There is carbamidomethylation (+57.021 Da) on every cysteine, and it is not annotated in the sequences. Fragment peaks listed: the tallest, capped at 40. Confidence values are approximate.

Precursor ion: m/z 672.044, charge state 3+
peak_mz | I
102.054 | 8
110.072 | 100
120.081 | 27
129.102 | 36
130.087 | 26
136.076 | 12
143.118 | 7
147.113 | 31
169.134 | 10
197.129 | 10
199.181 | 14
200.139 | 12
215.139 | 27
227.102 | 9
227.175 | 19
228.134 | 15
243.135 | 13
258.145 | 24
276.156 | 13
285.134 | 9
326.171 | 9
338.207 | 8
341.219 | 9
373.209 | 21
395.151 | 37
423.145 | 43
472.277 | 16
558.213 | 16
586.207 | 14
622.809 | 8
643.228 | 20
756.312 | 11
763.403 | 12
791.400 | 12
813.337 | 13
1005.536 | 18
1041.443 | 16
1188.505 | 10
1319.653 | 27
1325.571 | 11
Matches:
1) EIILLLPEDKYQSVPEK - 90%
Modified residues: none
Formula: C93H152N20O29
Share of listed intensity explained: 36%
Backbone bonds with an ion: 6 of 16
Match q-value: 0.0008
From protein: Zn-dependent protease (TPE_1903, S5ZP27)
Neutral mass: 2013.110 Da
Annotation: 147.113 is y1 +K, 276.156 is y2 +E, 373.209 is y3 +P, 472.277 is y4 +V, 1319.653 is y11, 243.135 is b2 +EI, 129.102 is y1-H2O, 130.087 is y1-NH3, 258.145 is y2-H2O, 338.207 is b3-H2O, 102.054 is a1, 215.139 is a2, 326.171 is int VPE, 136.076 is immonium Y

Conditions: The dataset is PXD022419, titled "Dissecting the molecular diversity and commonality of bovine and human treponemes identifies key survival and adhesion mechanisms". Sample conditions: organism: Treponema pedis; material: cell pellet. Proteolytic enzyme: trypsin. Mass spectrometer used: Q Exactive.